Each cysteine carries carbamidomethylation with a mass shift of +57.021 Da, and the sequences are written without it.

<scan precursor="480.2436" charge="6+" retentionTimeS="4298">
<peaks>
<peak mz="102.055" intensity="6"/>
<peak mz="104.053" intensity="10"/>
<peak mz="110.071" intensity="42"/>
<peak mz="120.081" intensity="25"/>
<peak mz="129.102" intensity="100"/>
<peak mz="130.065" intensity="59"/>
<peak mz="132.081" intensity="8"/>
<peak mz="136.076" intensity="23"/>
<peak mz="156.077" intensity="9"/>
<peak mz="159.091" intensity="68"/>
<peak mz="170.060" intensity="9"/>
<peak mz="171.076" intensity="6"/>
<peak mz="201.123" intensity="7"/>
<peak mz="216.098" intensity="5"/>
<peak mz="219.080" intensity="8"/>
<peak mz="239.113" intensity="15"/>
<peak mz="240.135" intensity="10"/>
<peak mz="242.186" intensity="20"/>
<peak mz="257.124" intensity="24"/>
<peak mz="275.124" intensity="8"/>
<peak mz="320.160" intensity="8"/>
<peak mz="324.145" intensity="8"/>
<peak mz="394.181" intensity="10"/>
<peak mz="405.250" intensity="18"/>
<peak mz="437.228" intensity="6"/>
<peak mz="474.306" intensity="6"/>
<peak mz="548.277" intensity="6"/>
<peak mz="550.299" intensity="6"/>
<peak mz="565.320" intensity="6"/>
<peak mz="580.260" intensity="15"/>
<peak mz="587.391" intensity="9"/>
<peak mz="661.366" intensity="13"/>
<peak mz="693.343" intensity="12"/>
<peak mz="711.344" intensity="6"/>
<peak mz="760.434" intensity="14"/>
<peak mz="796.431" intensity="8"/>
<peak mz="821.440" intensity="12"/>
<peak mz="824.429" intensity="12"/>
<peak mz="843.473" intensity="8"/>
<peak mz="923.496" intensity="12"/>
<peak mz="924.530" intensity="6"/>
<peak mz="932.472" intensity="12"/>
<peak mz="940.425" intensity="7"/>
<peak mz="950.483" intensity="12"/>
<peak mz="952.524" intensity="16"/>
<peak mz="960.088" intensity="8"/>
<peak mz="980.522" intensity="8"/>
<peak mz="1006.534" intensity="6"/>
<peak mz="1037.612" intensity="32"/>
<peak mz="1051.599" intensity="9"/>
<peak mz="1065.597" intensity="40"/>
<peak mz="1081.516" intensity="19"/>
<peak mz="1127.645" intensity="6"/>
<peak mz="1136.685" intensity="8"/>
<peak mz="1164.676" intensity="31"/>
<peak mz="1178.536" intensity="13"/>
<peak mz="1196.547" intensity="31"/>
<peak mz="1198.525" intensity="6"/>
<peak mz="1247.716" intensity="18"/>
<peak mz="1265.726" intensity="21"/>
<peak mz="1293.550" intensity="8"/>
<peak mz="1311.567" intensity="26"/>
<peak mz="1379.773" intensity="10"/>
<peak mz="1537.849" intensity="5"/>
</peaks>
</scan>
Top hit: LKYPIEHGIITNWDDMEKIWHHT
Match confidence: 0.99
Chemical formula: C133H194N34O36S; Theoretical neutral mass: 2875.4116 Da; Error: +2.2 ppm; Share of listed intensity explained: 52%; Bonds covered: 15 of 22; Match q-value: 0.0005
Assignments: 102.055 y1-H2O; 104.053 M immonium; 110.071 H immonium; 136.076 Y immonium; 159.091 W immonium; 216.098 internal-TN; 239.113 y2-H2O; 242.186 b2; 257.124 y2; 275.124 internal-HH; 324.145 internal-WH; 394.181 y3; 405.250 b3; 437.228 internal-IWH; 565.320 internal-KIWH; 580.260 y4; 693.343 y5; 821.440 y6; 932.472 y7-H2O; 950.483 y7; 1051.599 b9; 1081.516 y8; 1136.685 a10; 1164.676 b10; 1178.536 y9-H2O; 1196.547 y9; 1247.716 b11-H2O; 1265.726 b11; 1293.550 y10-H2O; 1311.567 y10; 1379.773 b12

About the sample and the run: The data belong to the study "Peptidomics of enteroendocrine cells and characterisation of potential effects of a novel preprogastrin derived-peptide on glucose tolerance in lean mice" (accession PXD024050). The biological material was derived from Mus musculus. No protease step here; the peptides were measured undigested. What were the spectra measured on? Q Exactive.